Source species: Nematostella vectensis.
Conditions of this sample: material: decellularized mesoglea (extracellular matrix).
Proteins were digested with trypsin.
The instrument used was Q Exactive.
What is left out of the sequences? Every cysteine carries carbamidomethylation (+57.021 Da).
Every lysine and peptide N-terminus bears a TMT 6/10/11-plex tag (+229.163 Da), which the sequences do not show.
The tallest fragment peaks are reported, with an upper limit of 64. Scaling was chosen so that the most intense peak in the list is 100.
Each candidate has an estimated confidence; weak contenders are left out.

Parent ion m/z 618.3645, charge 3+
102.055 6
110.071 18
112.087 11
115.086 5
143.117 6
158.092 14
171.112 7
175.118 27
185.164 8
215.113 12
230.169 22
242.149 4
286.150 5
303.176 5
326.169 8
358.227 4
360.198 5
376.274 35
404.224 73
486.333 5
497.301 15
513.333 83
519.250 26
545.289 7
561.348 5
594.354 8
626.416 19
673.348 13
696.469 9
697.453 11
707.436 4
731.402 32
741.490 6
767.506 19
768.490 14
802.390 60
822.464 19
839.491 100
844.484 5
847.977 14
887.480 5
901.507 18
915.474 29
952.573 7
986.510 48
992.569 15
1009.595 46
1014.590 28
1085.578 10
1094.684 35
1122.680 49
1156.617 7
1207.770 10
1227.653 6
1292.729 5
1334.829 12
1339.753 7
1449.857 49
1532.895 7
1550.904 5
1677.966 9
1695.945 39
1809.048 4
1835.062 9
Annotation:
513.333 → y2
802.390 → b4
986.510 → b6
376.274 → y1
915.474 → b5
230.169 → cleaved tag
626.416 → y3
110.071 → H immonium
768.490 → y5
673.348 → b3
697.453 → y4
1085.578 → b7
545.289 → b2
1156.617 → b8
1227.653 → b9
102.055 → E immonium
887.480 → a5
242.149 → int AVA
Ranked matches:
- WEQEIAVAAIHK - very likely
Theoretical neutral mass: 1852.0613 Da
Error: +5.6 ppm
Matched intensity: 33%
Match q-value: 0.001
From protein: Deleted in malignant brain tumors 1 protein-like (NEMVEDRAFT_v1g199744, A7RNK2)
Protein's organism: Nematostella vectensis
Order taken from the database: W1-E2